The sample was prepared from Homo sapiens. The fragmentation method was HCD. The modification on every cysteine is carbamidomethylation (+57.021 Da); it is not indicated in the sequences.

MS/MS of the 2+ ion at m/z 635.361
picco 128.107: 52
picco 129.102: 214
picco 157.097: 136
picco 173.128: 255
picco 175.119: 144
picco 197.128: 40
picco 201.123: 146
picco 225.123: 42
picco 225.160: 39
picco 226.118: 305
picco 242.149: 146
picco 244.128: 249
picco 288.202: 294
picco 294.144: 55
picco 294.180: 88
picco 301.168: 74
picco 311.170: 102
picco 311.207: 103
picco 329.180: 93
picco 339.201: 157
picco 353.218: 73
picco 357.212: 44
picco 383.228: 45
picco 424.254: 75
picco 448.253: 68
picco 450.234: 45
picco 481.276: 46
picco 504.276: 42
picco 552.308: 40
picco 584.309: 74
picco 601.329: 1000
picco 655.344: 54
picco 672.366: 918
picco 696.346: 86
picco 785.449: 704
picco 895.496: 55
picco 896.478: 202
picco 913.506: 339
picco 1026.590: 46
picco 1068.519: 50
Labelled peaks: y1 175.12 | y2 288.20 | y4 504.28 | y5 601.33 | y6 672.37 | y7 785.45 | y8 913.51 | y9 1026.59 | b2 157.10 | b3 244.13 | b4 357.21 | y6-NH3 655.34 | y8-H2O 895.50 | y8-NH3 896.48 | y8-H2O++ 448.25 | b3-H2O 226.12 | b4-H2O 339.20 | a2 129.10 | internal-SL-CO 173.13 | internal-SL 201.12 | internal-LQ 242.15 | internal-SLQ-H2O 311.17 | internal-SLQ 329.18
ID: GVSLQLAPSELR - 0.99
Molecular formula: C55H96N16O18
Monoisotopic mass: 1268.7089 Da
Protein match: Zinc transporter ZIP4 (SLC39A4, Q6P5W5)
Residues: 449-460